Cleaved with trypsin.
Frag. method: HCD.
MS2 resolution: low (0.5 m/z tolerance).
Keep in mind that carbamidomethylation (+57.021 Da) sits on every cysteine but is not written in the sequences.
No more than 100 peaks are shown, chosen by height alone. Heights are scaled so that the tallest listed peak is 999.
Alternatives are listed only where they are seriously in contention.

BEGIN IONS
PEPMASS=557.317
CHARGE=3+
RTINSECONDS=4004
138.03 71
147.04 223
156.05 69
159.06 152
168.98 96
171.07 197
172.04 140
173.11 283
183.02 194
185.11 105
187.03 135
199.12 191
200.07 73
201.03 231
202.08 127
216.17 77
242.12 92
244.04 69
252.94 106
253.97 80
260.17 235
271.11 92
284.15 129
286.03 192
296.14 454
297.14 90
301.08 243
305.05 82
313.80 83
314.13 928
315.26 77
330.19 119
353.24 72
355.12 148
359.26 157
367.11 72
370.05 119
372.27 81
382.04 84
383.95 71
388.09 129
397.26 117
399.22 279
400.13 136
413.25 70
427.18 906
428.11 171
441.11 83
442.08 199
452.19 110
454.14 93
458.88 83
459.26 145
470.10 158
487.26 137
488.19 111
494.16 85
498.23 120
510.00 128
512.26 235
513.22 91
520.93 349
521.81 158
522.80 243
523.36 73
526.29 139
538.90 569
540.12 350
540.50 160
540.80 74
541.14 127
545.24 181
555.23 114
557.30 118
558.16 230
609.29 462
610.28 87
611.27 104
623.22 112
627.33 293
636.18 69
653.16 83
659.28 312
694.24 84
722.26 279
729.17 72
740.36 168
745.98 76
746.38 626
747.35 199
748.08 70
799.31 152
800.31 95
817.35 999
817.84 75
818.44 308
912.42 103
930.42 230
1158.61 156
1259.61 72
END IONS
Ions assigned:
ion	m/z
y1	147.04
y2	260.17
y3	359.26
y4	488.19
y5	545.24
y6	659.28
y6 2+	330.19
y7	746.38
y8	817.35
y9	930.42
y11	1158.61
y12	1259.61
b2	201.03
b3	314.13
b5	512.26
b6	627.33
b7	740.36
b8 2+	427.18
y2-H2O	242.12
b2-H2O	183.02
b3-H2O	296.14
b6-H2O	609.29
a2	173.11
b5 isotope	513.22
b6-H2O isotope	610.28
y7 isotope	747.35
Proposed peptide: VTIPTDLIASNGEVIK - secure
PTMs: none | Calculated mass: 1668.9298 Da | Matched intensity: 45% | Backbone bonds with an ion: 14 of 15 | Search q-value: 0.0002